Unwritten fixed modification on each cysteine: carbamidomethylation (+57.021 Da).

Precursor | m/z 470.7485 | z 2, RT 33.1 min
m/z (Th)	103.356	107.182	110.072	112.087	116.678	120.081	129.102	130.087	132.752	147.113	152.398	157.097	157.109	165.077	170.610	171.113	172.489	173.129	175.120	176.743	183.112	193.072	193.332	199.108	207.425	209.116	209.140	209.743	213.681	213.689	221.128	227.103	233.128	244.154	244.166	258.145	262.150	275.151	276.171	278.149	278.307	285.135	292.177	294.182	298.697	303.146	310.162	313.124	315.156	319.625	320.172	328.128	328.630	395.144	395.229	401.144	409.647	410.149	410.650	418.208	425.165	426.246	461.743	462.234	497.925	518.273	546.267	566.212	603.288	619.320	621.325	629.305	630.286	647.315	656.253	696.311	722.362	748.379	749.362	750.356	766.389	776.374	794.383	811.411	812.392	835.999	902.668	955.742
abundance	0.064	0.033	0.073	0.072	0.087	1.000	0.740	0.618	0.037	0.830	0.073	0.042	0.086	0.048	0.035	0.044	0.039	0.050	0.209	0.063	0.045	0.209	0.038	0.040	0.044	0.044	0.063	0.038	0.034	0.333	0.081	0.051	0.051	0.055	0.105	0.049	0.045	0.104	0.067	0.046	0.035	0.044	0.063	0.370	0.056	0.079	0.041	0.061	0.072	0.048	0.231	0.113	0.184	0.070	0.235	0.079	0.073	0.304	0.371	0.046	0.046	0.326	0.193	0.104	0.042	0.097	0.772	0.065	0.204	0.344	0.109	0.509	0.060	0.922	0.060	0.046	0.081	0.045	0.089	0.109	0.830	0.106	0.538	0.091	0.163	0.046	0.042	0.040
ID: RYPETFK (prob. 0.50); else other (prob. 0.50)
Observed mass: 939.482 Da
Annotated peaks: 120.081: Imm-F, 647.315: b(5), 766.389: a(6), 147.113: y(1), 546.267: b(4), 129.102: y(1)-18, 130.087: y(1)-17, 794.383: b(6), 629.305: b(5)-18, 294.182: y(2), 619.320: a(5), 395.229: y(3), 320.172: b(2), 461.743: parent-18^2+, 621.325: y(5), 776.374: b(6)-18, 462.234: parent-17^2+, 518.273: a(4), 303.146: b(2)-17, 315.156: b(5)-18^2+, 112.087: Imm-R-17, 276.171: y(2)-18, 292.177: a(2), 630.286: b(5)-17, 227.103: internal-PE, 199.108: internal-PE-28

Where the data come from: Digestion: trypsin. Instrument of acquisition: Q Exactive HF.